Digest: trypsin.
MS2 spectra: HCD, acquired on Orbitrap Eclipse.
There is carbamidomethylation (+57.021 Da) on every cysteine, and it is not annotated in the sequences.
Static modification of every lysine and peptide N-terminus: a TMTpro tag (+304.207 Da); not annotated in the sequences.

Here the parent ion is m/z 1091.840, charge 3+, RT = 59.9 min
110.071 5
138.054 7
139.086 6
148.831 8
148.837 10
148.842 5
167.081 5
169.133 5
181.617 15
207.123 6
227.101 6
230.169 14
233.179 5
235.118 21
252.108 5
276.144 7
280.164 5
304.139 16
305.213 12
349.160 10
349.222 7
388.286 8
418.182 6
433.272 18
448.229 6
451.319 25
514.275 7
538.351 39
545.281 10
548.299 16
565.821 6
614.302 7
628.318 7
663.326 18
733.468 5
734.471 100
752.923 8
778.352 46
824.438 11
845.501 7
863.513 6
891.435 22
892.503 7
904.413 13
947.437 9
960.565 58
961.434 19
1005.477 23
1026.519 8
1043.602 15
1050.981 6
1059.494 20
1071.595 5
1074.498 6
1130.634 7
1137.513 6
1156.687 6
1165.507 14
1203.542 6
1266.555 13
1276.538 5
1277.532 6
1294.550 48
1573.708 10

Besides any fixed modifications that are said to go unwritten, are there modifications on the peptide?
Yes, as follows: phosphorylation on S11 and phosphorylation on T16.

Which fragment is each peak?
y1: 451.319
y2: 538.351
y4: 734.471
y5: 863.513
y6: 960.565
b1: 433.272
b2: 548.299
b3: 663.326
b4: 778.352
b5: 891.435
b6: 1005.477
b7: 1165.507
b8: 1294.550
y5-H2O: 845.501
y7-H3PO4: 1043.602
y8-H3PO4: 1156.687
y11-H3PO4²⁺: 752.923
b8-H2O: 1276.538
b8-NH3: 1277.532
b11-H3PO4: 1573.708
b13-H3PO4²⁺: 904.413
b14-H3PO4²⁺: 961.434
a7: 1137.513
a8: 1266.555
int PH-CO: 207.123
int EP: 227.101
int PH: 235.118
int HN: 252.108
int PHN: 349.160
imm H: 110.071
tag ion: 305.213

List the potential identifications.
{"QDDDLNCEPLS[+79.9663]PHNIT[+79.9663]PEPVSK": "very high"}

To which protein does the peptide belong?
Activating transcription factor 7-interacting protein 1 (ATF7IP, Q6VMQ6), residues 103 to 124.

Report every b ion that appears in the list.
b1, b2, b3, b4, b5, b6, b7 and b8.

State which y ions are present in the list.
y1, y2, y4, y5 and y6.